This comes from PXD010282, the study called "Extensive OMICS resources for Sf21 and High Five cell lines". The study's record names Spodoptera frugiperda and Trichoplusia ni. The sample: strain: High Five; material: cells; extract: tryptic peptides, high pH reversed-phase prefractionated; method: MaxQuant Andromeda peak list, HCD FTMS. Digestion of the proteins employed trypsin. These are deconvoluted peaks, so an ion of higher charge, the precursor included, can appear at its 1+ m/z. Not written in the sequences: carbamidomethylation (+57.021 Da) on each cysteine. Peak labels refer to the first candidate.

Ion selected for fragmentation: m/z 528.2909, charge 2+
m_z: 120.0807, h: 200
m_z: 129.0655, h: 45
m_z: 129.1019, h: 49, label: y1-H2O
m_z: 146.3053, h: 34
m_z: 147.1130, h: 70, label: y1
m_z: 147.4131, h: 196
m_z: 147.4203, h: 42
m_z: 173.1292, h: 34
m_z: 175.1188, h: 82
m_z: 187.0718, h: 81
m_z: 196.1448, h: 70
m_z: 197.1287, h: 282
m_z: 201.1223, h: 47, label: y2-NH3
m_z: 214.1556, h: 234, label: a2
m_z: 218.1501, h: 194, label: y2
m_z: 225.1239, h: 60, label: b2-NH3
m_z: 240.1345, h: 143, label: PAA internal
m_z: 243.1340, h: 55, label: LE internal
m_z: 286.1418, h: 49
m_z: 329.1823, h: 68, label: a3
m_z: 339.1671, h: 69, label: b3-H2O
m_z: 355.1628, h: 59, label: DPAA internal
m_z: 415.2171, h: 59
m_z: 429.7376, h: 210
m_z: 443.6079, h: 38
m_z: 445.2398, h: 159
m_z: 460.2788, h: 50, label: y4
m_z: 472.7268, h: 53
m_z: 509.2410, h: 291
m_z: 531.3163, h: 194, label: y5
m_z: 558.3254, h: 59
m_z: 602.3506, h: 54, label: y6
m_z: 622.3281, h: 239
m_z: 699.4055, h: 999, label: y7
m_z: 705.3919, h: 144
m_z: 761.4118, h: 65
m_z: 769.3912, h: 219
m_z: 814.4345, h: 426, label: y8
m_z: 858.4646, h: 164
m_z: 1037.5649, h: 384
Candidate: QIDPAALEAK - secure
PTMs: none; Formula: C46H78N12O16; Calculated mass: 1054.5659 Da; Error: +1.3 ppm; Matched intensity: 46%; Bonds covered: 7 of 9; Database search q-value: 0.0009; Precursor neutral mass: 1054.567 Da; Order not shown by the fragments: Q1-I2, L7-E8